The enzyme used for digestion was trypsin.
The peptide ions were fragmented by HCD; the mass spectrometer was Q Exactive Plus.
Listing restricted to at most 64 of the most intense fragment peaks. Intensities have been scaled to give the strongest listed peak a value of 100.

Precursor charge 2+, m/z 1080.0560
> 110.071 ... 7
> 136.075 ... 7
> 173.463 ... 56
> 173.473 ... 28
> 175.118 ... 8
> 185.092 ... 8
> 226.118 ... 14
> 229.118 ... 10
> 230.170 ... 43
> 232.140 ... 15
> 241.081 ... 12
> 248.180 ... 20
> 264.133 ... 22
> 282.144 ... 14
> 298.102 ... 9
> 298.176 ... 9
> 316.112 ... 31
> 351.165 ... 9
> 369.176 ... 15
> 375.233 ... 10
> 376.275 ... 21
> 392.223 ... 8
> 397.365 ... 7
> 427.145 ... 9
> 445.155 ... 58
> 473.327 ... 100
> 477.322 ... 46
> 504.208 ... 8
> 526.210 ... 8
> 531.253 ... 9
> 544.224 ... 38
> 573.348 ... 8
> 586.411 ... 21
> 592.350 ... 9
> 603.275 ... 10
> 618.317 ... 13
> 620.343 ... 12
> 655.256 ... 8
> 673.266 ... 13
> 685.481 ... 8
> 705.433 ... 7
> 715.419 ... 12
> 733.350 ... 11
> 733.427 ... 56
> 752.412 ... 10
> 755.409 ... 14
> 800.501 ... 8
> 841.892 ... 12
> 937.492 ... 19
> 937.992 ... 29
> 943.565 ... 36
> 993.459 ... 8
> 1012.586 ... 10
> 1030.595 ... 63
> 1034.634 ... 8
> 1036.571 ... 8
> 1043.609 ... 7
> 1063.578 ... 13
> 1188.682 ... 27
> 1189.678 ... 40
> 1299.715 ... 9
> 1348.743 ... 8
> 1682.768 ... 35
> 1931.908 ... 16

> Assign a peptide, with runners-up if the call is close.
(+42.01)-SEGEVEVAQPQYDVLPK(+229.16)
Confidence: 0.99

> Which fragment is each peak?
473.327 (y2+), 445.155 (b4+), 230.170 (intact tag), 544.224 (b5+), 316.112 (b3+), 1188.682 (y8+), 376.275 (y1+), 586.411 (y3+), 673.266 (b6+), 241.081 (b2-H2O+), 603.275 (internal PQYDV), 298.102 (b3-H2O+), 1299.715 (y9-NH3+), 427.145 (b4-H2O+), 800.501 (y5+), 526.210 (b5-H2O+), 685.481 (y4+), 504.208 (internal PQYD), 655.256 (b6-H2O+), 136.075 (immonium Y)

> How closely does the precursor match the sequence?
Error -1.0 ppm vs. calculated m/z 1080.0571.

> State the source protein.
40S ribosomal protein s5-like protein (CTHT_0015350, G0S1Z0, Chaetomium thermophilum), residues 2 to 18.